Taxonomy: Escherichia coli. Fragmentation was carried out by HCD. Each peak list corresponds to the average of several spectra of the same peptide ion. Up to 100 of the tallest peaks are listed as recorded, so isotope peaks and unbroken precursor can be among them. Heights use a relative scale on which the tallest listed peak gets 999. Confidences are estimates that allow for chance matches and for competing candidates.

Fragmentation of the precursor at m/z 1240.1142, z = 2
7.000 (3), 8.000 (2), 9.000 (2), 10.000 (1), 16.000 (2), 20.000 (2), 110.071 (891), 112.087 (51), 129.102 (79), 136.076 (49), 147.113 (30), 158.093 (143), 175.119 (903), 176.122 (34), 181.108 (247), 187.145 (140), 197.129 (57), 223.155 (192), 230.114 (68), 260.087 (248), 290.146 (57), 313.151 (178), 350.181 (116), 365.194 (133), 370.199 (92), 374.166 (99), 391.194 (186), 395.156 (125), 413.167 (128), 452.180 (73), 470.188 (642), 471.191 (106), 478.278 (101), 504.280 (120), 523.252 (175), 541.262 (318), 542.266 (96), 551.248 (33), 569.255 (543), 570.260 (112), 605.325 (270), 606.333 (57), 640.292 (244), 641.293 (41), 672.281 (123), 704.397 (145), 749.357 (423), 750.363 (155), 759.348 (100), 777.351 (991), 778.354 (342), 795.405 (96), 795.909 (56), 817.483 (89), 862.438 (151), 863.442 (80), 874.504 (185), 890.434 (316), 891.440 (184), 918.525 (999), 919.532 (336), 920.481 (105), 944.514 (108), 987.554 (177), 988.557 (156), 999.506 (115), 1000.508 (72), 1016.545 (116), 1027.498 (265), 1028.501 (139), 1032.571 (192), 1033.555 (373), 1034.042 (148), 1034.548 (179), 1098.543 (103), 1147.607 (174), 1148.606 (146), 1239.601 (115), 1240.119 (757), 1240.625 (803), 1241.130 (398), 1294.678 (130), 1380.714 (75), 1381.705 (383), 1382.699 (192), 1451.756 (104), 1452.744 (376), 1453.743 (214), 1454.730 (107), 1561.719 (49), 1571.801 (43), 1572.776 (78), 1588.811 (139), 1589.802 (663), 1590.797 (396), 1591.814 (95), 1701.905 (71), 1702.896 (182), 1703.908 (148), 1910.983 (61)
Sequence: Q[Gln->pyro-Glu]VSDGVAHIHASFNN[Deamidated]TIVTITDR
Conf.: very likely
Other possibilities: Q[Gln->pyro-Glu]VSDGVAHIHASFN[Deamidated]NTIVTITDR (long shot)
Localization is not certain.
Backbone bonds with an ion: 19 of 22
From protein: Small ribosomal subunit protein uS11 (rpsK, P0A7R9)
Residues: 15-37
Protein's organism: Escherichia coli
Stretches of unproven order: Q1-D4
Ion assignments for the leading candidate: y1 +R 175.119, y2 +D 290.146, y3 +T 391.194, y4 +I 504.280, y5 +T 605.325, y6 +V 704.397, y7 +I 817.483, y8 +T 918.525, y9 +N[Deamidated] 1033.555, y10 +N 1147.607, y11 +F 1294.678, y12 +S 1381.705, y13 +A 1452.744, y14 +H 1589.802, y14^2 795.405, y15 +I 1702.896, y16^2 +H 920.481, y17 +A 1910.983, y19^2 +GV 1034.042, b4 413.167, b5 +G 470.188, b6 +V 569.255, b7 +A 640.292, b8 +H 777.351, b9 +I 890.434, b10 +H 1027.498, b11 +A 1098.543, b15 1561.719, y1-NH3 158.093, y3-NH3 374.166, y9-NH3 1016.545, y14-H2O 1571.801, y14-NH3 1572.776, b4-H2O 395.156, b5-H2O 452.180, b6-H2O 551.248, b8-H2O 759.348, b11-NH3^2 541.262, a8 749.357, a9 862.438, a10 999.506, precursor^2 1240.119, internal-SDG 260.087, internal-GVAH 365.194, Imm-H 110.071, Imm-R-NH3 112.087, y1 iso1 176.122, b5 iso1 471.191, b6 iso1 570.260, y5 iso1 606.333, b7 iso1 641.293, a8 iso1 750.363, b8 iso1 778.354, y14^2 iso1 795.909, a9 iso1 863.442, b9 iso1 891.440, y8 iso1 919.532, a10 iso1 1000.508, b10 iso1 1028.501, y19^2 iso1 1034.548, y10 iso1 1148.606, precursor^2 iso1 1240.625, precursor^2 iso2 1241.130, y12 iso1 1382.699, y13 iso1 1453.743, y13 iso2 1454.730, y14 iso1 1590.797, y14 iso2 1591.814, y15 iso1 1703.908